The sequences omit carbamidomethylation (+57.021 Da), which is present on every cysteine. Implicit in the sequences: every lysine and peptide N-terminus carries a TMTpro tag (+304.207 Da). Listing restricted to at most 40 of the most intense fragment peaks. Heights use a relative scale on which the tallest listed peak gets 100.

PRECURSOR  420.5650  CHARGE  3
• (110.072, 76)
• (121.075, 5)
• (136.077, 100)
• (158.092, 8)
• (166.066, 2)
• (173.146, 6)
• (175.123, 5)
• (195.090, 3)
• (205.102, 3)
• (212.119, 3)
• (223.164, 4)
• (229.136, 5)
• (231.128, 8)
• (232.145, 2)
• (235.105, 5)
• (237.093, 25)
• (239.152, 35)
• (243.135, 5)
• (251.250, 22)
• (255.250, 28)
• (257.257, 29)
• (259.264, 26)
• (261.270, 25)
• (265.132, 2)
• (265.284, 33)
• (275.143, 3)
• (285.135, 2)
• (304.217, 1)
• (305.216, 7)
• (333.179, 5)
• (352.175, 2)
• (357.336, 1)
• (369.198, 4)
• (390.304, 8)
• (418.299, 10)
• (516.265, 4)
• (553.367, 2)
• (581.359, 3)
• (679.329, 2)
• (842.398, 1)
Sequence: LYYFHGR
How sure: high
Other contenders: none
Modified residues: only the fixed ones | Elemental formula: C55[13C]7H87N13[15N]2O13 | Theoretical neutral mass: 1258.6783 Da | Precursor error: -4.1 ppm | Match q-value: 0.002 | Protein: Glutathione S-transferase (LOC100753254, G3I5H1) | Organism: Cricetulus griseus | Measured neutral mass: 1258.673 Da
Peak assignments: {"Imm-H": 110.072, "Imm-Y": 136.077, "y1-NH3": 158.092, "FH internal": 285.135, "whole tag": 305.216, "y3-NH3": 352.175, "y3": 369.198, "a1": 390.304, "b1": 418.299, "y4": 516.265, "a2": 553.367, "b2": 581.359, "y5": 679.329, "y6": 842.398}

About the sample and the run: The analysed material came from Cricetulus griseus. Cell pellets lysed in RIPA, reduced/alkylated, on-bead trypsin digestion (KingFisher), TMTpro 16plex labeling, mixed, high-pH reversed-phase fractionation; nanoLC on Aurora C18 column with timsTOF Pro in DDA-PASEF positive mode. Sample conditions: run type: fraction series; strain: CHO-K1 GS; material: cells; extract: tryptic peptides, high pH reversed-phase fraction; fraction: fraction 4. Enzyme used for proteolysis: trypsin. Which instrument? timsTOF Pro.